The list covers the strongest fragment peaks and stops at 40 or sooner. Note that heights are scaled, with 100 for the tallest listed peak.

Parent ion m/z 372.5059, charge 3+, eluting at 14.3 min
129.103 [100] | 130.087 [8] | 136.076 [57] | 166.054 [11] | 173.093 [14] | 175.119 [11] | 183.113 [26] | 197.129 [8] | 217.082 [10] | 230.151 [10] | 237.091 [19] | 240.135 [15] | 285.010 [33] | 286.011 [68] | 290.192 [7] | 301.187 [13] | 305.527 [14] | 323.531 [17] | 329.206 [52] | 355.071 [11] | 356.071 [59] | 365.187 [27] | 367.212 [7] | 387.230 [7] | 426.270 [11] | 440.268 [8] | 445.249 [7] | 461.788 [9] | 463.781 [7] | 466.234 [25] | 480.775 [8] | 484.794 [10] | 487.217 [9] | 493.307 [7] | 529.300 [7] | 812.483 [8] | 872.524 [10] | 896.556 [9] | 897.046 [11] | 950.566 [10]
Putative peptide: DEKNYTKAM(+15.99) (prob. 0.99)
Modifications: oxidation on M9
Chemical formula: C46H74N12O18S
Mass error: -0.5 ppm
Cleavages seen: 5 of 8
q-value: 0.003
Precursor neutral mass: 1114.496 Da
Residues the ladder does not order: D1-N4
Annotated peaks:
mz,ion
166.054,y1
237.091,y2
365.187,y3
466.234,y4
487.217,b4
173.093,y2-CH4SO
301.187,y3-CH4SO
217.082,a2
136.076,immonium Y

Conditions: Origin (species): Homo sapiens. Protease treatment was omitted before the peptides were measured. Recorded on orbitrap.